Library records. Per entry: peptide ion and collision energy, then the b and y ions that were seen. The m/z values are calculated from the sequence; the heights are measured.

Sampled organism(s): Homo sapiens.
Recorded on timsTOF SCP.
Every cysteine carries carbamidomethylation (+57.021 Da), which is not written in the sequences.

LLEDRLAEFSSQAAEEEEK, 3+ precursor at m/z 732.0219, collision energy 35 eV
1) 267.62:63 y4^2+
2) 276.16:53 y2
3) 314.18:57 b5^2+
4) 356.22:42 b3
5) 467.21:71 y8^2+
6) 470.76:98 b8^2+
7) 471.24:88 b4
8) 534.24:60 y4
9) 544.29:74 b9^2+
10) 554.24:73 y10^2+
11) 587.81:80 b10^2+
12) 631.32:77 b11^2+
13) 663.28:94 y5
14) 695.35:100 b12^2+
15) 730.87:76 b13^2+
16) 734.32:48 y6
17) 740.43:48 b6
18) 784.36:39 y14^2+
19) 805.36:77 y7
20) 811.47:47 b7
21) 830.91:67 b15^2+
22) 933.42:60 y8
23) 940.51:32 b8
24) 984.45:58 y17^2+
25) 1020.45:27 y9
26) 1040.99:52 y18^2+
27) 1087.58:38 b9
28) 1107.48:6 y10

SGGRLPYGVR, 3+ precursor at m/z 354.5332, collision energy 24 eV
1) 331.21:59 y3
2) 358.18:100 b4
3) 459.27:78 y8^2+
4) 471.27:87 b5
5) 487.78:64 y9^2+
6) 494.27:97 y4
7) 591.32:70 y5
8) 704.41:46 y6

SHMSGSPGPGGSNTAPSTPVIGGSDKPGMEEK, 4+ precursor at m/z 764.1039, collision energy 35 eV
1) 356.14:62 b3
2) 409.71:53 y7^2+
3) 448.19:62 b10^2+
4) 476.70:100 b11^2+
5) 577.24:65 b13^2+
6) 587.22:77 b6
7) 624.30:21 y12^2+
8) 627.76:86 b14^2+
9) 722.36:66 y14^2+
10) 741.30:49 b8
11) 818.41:43 y7
12) 854.37:5 b19^2+
13) 864.93:91 y17^2+
14) 895.37:23 b10
15) 900.45:52 y18^2+
16) 903.91:61 b20^2+
17) 950.97:76 y19^2+
18) 952.39:14 b11
19) 1020.47:23 y9
20) 1134.51:36 y11
21) 1153.47:28 b13

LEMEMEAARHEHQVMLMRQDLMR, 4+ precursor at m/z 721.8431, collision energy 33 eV
1) 243.13:63 b2
2) 419.24:82 y3
3) 503.22:31 b4
4) 531.24:81 b9^2+
5) 597.30:100 y9^2+
6) 646.84:46 y10^2+
7) 710.86:75 y11^2+
8) 763.30:68 b6
9) 779.39:16 y12^2+
10) 796.85:52 b13^2+
11) 834.34:46 b7
12) 846.39:75 b14^2+
13) 1062.55:49 y8

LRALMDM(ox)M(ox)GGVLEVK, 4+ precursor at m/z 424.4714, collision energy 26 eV
1) 375.22:96 y3
2) 488.31:39 y4
3) 555.76:99 y10^2+
4) 585.35:65 b5
5) 587.38:56 y5
6) 604.29:74 b11^2+
7) 700.38:52 b6
8) 701.42:100 y7

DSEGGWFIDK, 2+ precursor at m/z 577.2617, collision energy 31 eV
1) 262.14:100 y2
2) 332.11:61 b3
3) 375.22:52 y3
4) 389.13:54 b4
5) 446.15:55 b5
6) 522.29:45 y4
7) 632.23:43 b6
8) 708.37:47 y5
9) 765.39:78 y6
10) 779.30:38 b7
11) 822.41:81 y7
12) 951.46:50 y8

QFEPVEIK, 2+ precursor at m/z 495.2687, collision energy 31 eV
1) 260.20:39 y2
2) 276.13:31 b2
3) 389.24:60 y3
4) 405.18:32 b3
5) 488.31:41 y4
6) 585.36:100 y5
7) 601.30:33 b5
8) 714.40:52 y6
9) 730.34:30 b6
10) 861.47:35 y7

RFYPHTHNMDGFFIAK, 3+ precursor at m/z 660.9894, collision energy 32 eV
1) 218.15:39 y2
2) 304.18:20 b2
3) 331.23:67 y3
4) 401.70:98 b6^2+
5) 467.24:39 b3
6) 470.23:94 b7^2+
7) 527.25:87 b8^2+
8) 564.29:50 b4
9) 590.28:82 y10^2+
10) 640.81:94 y11^2+
11) 678.80:100 b11^2+
12) 682.39:45 y6
13) 701.35:53 b5
14) 752.33:84 b12^2+
15) 797.42:69 y7
16) 802.40:43 b6
17) 825.87:63 b13^2+
18) 882.41:78 b14^2+
19) 917.93:69 b15^2+
20) 928.46:100 y8
21) 1042.50:33 y9

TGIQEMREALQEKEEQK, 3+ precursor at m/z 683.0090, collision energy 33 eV
1) 272.16:89 b3
2) 275.17:51 y2
3) 395.70:94 y6^2+
4) 400.22:79 b4
5) 404.21:86 y3
6) 459.73:62 y7^2+
7) 473.23:56 b8^2+
8) 529.26:56 b5
9) 533.26:39 y4
10) 629.32:42 b11^2+
11) 661.35:52 y5
12) 790.39:63 y6
13) 822.41:97 b14^2+
14) 824.40:58 y13^2+
15) 886.93:73 b15^2+
16) 888.43:72 y14^2+
17) 918.45:58 y7
18) 945.45:40 b8
19) 950.96:100 b16^2+
20) 973.49:81 y16^2+
21) 1016.48:36 b9
22) 1031.54:61 y8
23) 1129.57:55 b10

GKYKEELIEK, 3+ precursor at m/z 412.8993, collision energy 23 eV
1) 389.24:50 y3
2) 444.76:85 y7^2+
3) 526.29:100 y8^2+
4) 590.33:46 y9^2+
5) 735.37:92 b6
6) 760.41:38 y6
7) 848.45:65 b7
8) 961.54:22 b8